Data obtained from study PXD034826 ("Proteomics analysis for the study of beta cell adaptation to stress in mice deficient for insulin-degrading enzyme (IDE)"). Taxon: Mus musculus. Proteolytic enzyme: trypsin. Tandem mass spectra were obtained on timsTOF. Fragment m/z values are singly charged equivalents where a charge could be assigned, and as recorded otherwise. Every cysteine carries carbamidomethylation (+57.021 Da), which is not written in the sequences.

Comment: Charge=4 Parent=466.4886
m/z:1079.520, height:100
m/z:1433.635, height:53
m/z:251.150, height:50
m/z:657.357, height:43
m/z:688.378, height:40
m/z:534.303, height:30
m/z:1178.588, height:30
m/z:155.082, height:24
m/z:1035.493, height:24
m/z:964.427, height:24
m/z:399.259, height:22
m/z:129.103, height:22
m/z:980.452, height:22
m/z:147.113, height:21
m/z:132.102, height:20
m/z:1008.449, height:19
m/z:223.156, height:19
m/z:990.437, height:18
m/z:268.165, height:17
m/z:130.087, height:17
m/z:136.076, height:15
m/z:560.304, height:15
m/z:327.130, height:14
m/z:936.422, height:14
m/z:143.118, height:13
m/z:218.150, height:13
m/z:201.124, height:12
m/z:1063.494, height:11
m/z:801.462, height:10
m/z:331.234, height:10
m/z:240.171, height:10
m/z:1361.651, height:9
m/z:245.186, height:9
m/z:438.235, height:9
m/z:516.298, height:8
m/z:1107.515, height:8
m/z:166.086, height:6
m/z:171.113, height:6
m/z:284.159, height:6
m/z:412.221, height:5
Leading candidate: GKFPDATETDLQ(+0.98)ELVAK
Conf.: 55%
Peaks accounted for:
  1433.635 b13
  688.378 y6
  129.103 y1-H2O
  147.113 y1
  130.087 y1-NH3
  218.150 y2
  201.124 y2-NH3
  801.462 y7